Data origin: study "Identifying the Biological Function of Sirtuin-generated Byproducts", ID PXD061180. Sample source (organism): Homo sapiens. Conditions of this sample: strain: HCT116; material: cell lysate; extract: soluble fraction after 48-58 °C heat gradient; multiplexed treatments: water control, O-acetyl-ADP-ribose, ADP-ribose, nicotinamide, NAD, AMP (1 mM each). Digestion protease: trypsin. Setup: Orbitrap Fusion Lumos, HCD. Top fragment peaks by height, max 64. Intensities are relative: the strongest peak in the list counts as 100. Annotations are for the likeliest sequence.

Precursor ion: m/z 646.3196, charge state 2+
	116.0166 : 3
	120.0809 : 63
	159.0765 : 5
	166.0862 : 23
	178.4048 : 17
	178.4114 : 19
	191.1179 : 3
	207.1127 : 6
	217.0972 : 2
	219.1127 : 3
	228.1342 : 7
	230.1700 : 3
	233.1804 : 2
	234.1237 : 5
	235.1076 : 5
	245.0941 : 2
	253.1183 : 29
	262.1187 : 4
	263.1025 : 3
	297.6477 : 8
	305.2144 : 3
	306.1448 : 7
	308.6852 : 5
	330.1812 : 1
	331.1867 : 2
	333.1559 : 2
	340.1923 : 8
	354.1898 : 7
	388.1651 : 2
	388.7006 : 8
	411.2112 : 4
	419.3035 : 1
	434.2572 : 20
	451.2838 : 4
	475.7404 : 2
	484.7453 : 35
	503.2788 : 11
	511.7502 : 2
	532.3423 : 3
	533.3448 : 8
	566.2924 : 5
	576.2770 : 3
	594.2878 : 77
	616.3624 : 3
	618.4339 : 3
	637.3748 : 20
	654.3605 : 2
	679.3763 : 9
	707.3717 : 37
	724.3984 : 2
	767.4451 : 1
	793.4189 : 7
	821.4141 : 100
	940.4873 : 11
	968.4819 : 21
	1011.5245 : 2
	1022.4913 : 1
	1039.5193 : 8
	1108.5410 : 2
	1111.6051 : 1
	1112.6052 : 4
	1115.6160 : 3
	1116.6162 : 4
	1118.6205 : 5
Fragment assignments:
821.41 b_4+
594.29 b_2+
120.08 immonium F
707.37 b_3+
253.12 y_2+
166.09 y_1+
968.48 b_5+
434.26 b_1+
940.49 a_5+
679.38 a_3+
1039.52 b_6+
228.13 internal IN
793.42 a_4+
306.14 y_3-H2O+
234.12 internal NF-CO
159.08 internal AS
566.29 a_2+
235.11 y_2-H2O+
262.12 internal NF
305.21 tag ion
576.28 b_2-H2O+
191.12 internal FA-CO
219.11 internal FA
388.17 internal C(cam)IN
1108.54 b_7-H2O+
333.16 internal NFA
1011.52 a_6+
1022.49 b_6-NH3+
Peptide candidates:
* (tmtpro)-EC(cam)INFASF	99%
Molecular formula: C52[13C]7H87N11[15N]2O17S | Calculated mass: 1290.6239 Da | Explained intensity: 69% | Bonds covered: 7 of 7 | Protein: Serine palmitoyltransferase 1 (SPTLC1, O15269) | Residues: 99-106 | Peptide ends: one end was not made by the enzyme | Order taken from the database: none